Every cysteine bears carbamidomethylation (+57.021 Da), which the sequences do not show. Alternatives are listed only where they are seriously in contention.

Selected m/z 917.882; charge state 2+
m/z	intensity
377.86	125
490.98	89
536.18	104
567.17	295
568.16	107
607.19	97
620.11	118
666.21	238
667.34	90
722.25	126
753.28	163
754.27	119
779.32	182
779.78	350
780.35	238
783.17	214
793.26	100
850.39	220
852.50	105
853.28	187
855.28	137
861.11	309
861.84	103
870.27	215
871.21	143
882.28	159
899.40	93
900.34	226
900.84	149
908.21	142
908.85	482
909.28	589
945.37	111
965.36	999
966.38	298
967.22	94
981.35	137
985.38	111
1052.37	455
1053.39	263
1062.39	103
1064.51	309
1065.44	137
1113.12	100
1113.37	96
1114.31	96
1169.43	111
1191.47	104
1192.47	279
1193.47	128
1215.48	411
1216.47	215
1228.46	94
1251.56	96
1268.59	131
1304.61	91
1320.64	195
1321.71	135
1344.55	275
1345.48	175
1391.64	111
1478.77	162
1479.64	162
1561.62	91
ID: DMMIEYSGDADADFVR - secure
Mods: none | Monoisotopic mass: 1833.7550 Da | Intensity explained: 42% | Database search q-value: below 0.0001 | Measured neutral mass: 1833.749 Da
Ion assignments:
- 536.18: y4
- 607.19: y5
- 620.11: b5
- 722.25: y6
- 783.17: b6
- 793.26: y7
- 870.27: b7
- 871.21: b7 M+1
- 908.21: y8
- 908.85: parent-H2O++
- 965.36: y9
- 966.38: y9 M+1
- 1052.37: y10
- 1053.39: y10 M+1
- 1113.37: b10
- 1215.48: y11
- 1216.47: y11 M+1
- 1228.46: b11
- 1344.55: y12
- 1345.48: y12 M+1
- 1561.62: b14

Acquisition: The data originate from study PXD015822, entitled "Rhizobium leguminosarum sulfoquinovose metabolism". The biological source of the sample is Rhizobium cf. leguminosarum. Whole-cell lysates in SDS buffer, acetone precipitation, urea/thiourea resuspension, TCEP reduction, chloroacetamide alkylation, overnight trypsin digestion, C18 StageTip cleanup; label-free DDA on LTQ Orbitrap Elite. The proteins were cleaved with trypsin. Data were collected with CID fragmentation on LTQ Orbitrap Elite. Expect fragment mass errors of up to 0.5 m/z.